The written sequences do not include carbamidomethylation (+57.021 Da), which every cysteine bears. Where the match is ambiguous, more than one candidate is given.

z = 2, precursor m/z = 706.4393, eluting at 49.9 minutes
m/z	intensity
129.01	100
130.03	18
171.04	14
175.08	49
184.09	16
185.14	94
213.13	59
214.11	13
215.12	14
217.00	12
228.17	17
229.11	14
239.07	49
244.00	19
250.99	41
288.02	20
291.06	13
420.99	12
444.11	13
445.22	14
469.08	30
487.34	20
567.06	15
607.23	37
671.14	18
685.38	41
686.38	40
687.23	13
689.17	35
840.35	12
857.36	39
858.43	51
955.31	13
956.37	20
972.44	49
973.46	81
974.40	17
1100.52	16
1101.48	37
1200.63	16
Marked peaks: 175.08: y1 +R, 444.11: y4 +AVV, 685.38: y6 +KI, 857.36: y8 +GD, 972.44: y9 +D, 1100.52: y10 +K, 213.13: b2 +VL, 840.35: y8-NH3, 185.14: a2
Shortlist:
  VLVKDGDKIAVVR 0.99
PTMs: none
Calculated mass: 1410.8558 Da
Mass error: +5.8 ppm
Share of listed intensity explained: 31%
Backbone bonds with an ion: 7 of 12
Protein: Uncharacterized protein ORF125 (ORF125, F1D1E8)
Protein positions: 206-218
Order not shown by the fragments: V1-L2, G6-D7, K8-I9, A10-V12

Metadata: The study's record names Vibrio cholerae O1 biovar El Tor str. N16961 and Vibrio phage ICP1_2006_E. Experimental condition: strain: ICP1_2006_Dha_E deltaCRISPR deltacas2-3; material: purified ICP1 virions; genotype: PLE-negative host; treatment: infection with ICP1_2006_Dha_E deltaCRISPR deltacas2-3 at MOI 2.5. The proteins had been digested by trypsin. Mass spectrometer Orbitrap Fusion Lumos, fragmentation HCD. Low-resolution MS/MS; allow 0.5 m/z on fragment masses.